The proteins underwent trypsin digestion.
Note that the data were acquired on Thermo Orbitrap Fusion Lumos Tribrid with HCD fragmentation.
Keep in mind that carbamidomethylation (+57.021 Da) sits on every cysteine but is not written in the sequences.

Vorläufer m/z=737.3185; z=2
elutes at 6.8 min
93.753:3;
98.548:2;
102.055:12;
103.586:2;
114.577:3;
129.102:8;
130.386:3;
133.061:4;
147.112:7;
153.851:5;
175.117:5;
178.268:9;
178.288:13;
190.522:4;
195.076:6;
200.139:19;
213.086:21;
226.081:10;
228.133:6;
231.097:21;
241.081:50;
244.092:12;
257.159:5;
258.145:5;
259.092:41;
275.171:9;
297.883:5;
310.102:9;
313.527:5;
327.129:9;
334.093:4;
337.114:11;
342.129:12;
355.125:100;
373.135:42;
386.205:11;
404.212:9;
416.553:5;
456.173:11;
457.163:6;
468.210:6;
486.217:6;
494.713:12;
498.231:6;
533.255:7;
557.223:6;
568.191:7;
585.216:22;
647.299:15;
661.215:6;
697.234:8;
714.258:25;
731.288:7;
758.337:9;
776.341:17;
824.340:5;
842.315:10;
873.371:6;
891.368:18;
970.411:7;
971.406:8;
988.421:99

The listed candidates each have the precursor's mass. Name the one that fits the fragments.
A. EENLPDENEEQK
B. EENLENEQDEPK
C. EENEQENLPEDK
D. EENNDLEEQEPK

Option: A; peptide: EENLPDENEEQK. b and y ions matched in the spectrum: 12 for A, 6 for B, 3 for C and 3 for D.

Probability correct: 99%
Fragment ions:
a1 102.055
y1-H2O 129.102
y1 147.112
int NL-CO 200.139
int PD 213.086
int EN-H2O 226.081
int NL 228.133
a2 231.097
b2-H2O 241.081
int EN 244.092
y2-H2O 257.159
y2-NH3 258.145
b2 259.092
y2 275.171
int PDE 342.129
b3-H2O 355.125
b3 373.135
y3-H2O 386.205
y3 404.212
int PDEN 456.173
b4-H2O 468.210
b4 486.217
y8^2 494.713
y4 533.255
int PDENE 585.216
y5 647.299
int PDENEE 714.258
y6-H2O 758.337
y6 776.341
y7 891.368
y8-H2O 970.411
y8-H2O 13C 971.406
y8 988.421